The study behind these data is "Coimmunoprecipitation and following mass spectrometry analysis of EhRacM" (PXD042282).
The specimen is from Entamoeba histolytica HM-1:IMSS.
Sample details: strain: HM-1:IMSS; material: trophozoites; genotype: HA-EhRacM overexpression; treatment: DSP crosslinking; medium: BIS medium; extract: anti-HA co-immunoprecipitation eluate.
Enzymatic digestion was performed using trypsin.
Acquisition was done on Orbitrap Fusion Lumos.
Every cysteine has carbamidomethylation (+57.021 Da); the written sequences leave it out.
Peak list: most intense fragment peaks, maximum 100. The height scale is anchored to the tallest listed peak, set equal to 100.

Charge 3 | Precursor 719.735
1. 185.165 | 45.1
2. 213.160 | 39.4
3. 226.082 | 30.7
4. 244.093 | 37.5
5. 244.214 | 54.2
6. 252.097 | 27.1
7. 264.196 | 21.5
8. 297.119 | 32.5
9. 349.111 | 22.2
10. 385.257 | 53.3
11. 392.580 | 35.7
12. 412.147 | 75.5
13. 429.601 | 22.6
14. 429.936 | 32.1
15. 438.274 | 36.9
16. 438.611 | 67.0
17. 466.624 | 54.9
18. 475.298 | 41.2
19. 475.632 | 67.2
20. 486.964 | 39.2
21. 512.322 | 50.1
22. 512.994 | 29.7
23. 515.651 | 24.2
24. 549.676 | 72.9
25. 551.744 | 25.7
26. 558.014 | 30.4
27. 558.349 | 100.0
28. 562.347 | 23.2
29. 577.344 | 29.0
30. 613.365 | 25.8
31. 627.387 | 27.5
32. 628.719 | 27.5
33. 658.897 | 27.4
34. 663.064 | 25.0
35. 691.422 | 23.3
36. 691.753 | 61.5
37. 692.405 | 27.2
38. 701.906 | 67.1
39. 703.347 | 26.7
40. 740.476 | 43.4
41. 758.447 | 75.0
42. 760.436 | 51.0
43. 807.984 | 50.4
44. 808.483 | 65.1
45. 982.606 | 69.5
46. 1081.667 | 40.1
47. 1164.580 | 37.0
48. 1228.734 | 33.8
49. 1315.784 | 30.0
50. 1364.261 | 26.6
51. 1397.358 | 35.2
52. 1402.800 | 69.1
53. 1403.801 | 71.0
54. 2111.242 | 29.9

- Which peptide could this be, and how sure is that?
  ENADIVISSFVELLNKPLR
Confidence: 99%
Alternatives: none found

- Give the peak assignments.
  b2-H2O (226.082), b2 (244.093), b3-H2O (297.119), y3 (385.257), b4-H2O (412.147), y5 (627.387), y12^2 (701.906), y6 (740.476), y13^2 (758.447), y14^2 (807.984), y14^2 13C (808.483), y8 (982.606), y9 (1081.667), y10 (1228.734), y11 (1315.784), y12 (1402.800), y12 13C (1403.801)

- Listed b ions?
  b2.

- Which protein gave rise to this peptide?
  AP-2 complex protein, putative (EHI_081400, B1N3T8), residues 378 to 396.

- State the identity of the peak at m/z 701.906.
  m/z 701.906 is assigned as y12^2, that is, the last 12 residues (SSFVELLNKPLR), charge 2+.